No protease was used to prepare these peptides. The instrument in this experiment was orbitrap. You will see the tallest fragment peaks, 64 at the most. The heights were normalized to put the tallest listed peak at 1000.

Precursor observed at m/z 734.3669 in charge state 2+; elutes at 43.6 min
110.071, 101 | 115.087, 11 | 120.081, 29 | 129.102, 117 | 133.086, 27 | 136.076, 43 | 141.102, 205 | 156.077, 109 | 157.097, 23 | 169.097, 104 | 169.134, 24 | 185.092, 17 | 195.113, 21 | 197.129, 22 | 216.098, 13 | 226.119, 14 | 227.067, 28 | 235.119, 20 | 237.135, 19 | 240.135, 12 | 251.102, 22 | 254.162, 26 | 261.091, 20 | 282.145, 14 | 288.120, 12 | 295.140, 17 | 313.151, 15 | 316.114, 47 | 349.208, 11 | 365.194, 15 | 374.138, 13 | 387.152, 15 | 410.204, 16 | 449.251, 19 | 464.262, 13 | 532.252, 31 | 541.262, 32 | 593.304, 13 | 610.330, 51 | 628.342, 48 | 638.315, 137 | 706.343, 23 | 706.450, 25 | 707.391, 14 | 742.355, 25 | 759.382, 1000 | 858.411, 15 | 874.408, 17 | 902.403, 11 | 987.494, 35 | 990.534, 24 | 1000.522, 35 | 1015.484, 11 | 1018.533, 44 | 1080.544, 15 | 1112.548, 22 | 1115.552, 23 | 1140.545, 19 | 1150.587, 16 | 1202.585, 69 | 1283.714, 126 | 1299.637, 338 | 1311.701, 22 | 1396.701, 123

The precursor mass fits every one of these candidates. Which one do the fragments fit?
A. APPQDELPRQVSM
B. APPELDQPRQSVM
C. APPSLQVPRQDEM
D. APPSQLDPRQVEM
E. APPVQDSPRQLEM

Option D.

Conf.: high, 99%
Ion assignments:
y6: 759.382
y7: 874.408
y8: 987.494
y9: 1115.552
y10: 1202.585
y11: 1299.637
y12: 1396.701
b2: 169.097
y2-H2O: 261.091
y6-NH3: 742.355
a2: 141.102
int PS-CO: 157.097
int PS: 185.092
int PP: 195.113
int SQ: 216.098
int PR: 254.162
int PPS: 282.145
int PSQ-H2O: 295.140
int PSQ: 313.151
int PPSQ: 410.204
int PSQLD: 541.262
int PRQVE: 610.330
int PPSQLD: 638.315